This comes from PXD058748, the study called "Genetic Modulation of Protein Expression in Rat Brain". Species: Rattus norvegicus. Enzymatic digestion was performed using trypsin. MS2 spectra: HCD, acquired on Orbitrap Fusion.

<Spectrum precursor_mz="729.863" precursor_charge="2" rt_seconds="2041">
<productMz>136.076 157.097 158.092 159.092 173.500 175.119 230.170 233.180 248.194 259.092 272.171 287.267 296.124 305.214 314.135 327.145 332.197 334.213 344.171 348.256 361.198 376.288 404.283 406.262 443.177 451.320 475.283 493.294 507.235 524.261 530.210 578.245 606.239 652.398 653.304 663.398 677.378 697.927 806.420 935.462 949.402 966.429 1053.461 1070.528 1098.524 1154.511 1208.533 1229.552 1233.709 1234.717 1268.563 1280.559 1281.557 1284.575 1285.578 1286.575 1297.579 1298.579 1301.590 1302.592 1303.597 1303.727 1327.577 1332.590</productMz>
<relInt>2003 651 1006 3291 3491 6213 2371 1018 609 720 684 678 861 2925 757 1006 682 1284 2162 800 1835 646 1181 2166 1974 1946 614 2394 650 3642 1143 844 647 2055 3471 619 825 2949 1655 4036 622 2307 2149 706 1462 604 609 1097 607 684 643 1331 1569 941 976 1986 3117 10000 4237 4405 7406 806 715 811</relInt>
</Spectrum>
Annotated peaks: y1 (175.12); y2 (361.20); y3 (524.26); y4 (653.30); y7 (966.43); y8 (1053.46); b1 (406.26); b2 (493.29); b4 (677.38); b5 (806.42); b6 (935.46); b7 (1098.52); y1-NH3 (158.09); y2-NH3 (344.17); y3-NH3 (507.24); y7-NH3 (949.40); b2-H2O (475.28); a7 (1070.53); PSE-H2O internal (296.12); PSE internal (314.14); PSEE internal (443.18); PSEEY internal (606.24); immonium Y (136.08); immonium W (159.09); tag ion (305.21)
Putative peptide: [+304.2071]-TSPSEEYWR
Posterior probability: 99%
Formula: C59[13C]7H96N14[15N]2O21
Calculated mass: 1457.7111 Da
Intensity explained: 43%
Bonds covered: 7 of 8
Protein: Sodium- and chloride-dependent glycine transporter 1 (Slc6a9, P28572)
Protein positions: 194-202
Order taken from the database: P3-S4